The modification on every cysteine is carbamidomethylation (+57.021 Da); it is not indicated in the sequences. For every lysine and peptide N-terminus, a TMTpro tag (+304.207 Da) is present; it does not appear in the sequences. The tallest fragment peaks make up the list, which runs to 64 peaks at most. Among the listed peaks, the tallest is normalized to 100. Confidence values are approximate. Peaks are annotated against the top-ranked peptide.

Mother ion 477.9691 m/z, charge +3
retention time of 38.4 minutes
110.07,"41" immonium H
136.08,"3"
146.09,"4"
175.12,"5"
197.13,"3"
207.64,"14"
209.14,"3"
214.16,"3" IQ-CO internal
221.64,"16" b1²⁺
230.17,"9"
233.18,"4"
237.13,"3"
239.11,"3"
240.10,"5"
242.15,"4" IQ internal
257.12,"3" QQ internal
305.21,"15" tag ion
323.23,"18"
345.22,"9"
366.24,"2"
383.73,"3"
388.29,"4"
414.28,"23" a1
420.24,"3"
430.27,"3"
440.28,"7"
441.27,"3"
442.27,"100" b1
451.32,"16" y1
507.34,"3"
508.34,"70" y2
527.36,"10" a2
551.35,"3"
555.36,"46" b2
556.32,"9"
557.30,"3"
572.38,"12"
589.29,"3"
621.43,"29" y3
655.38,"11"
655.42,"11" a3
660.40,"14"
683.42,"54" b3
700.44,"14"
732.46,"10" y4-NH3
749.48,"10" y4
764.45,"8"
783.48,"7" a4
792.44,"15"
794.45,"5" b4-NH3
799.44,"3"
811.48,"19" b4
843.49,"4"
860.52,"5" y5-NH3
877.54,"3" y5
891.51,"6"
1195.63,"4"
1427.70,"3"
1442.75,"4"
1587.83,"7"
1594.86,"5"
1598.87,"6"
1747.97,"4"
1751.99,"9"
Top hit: HIQQLGK (prob. 99%)
Chemical formula: C52[13C]14H112N14[15N]4O16
Monoisotopic mass: 1430.8855 Da
Precursor mass error: -0.0 ppm
Intensity explained: 66%
Bonds covered: 6 of 6
Protein match: Protein kinase C gamma type (Prkcg, P63319)
Location: 445-451
Taxon: Rattus norvegicus
Peptide ends: one end was not made by the enzyme

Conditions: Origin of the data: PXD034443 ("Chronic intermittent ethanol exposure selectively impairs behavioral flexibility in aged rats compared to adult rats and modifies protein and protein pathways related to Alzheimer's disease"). Source species: Rattus norvegicus. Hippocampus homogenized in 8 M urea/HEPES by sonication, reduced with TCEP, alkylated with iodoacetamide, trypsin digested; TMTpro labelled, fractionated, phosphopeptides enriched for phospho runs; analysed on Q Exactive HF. Recorded for this sample: material: hippocampus; time: young adult (8 weeks old at start); tmt mix: ethanol gavage and water gavage rats; fraction: 11. The enzyme used for digestion was trypsin. The spectra were recorded on Q Exactive HF.